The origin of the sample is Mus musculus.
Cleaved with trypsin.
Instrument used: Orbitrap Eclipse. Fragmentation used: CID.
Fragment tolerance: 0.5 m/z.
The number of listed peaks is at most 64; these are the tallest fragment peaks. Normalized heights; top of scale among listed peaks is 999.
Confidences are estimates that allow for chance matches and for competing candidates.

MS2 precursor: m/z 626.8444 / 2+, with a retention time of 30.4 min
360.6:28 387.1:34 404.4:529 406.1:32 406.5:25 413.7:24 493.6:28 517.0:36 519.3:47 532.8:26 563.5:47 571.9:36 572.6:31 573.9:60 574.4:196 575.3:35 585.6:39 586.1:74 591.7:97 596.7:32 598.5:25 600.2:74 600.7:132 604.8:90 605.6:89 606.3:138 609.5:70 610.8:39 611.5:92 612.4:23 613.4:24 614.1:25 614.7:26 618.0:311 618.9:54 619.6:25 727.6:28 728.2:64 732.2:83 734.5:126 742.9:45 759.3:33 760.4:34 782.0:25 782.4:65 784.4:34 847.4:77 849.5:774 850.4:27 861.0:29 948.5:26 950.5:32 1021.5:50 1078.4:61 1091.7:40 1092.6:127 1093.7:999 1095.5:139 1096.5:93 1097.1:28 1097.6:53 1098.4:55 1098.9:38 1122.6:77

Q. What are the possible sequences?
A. (tmtpro)-TSQIDTQR
Match probability: 0.98

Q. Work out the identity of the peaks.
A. 404.4 is y3+ | 519.3 is y4+ | 618.0 is precursor-H2O++ | 734.5 is b4+ | 760.4 is y6+ | 847.4 is y7+ | 849.5 is b5+ | 850.4 is b5+ iso1 | 950.5 is b6+ | 1078.4 is b7+

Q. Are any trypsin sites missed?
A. No, none.

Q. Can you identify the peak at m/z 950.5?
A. At m/z 950.5 the ion is b6+, which denotes the first 6 residues (TSQIDT), charge 1+.

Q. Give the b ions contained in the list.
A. b4, b5, b6 and b7.